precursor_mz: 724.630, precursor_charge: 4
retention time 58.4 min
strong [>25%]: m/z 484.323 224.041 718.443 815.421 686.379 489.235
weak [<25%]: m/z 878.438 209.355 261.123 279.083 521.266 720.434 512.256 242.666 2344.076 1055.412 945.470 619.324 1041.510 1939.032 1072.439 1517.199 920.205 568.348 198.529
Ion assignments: 484.323: y4 | 242.666: y4++ | 686.379: y6 +SD | 815.421: y7 +E | 1041.510: y9 +PE | 521.266: y9++ | 512.256: y9-H2O++ | 261.123: int PY | 489.235: int PYID
Assignment: VPDDKTINEILKPYIDPEESDPVIR (0.60)

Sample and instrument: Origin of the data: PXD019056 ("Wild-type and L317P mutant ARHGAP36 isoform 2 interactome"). Organism of origin: Mus musculus. The protease used was trypsin.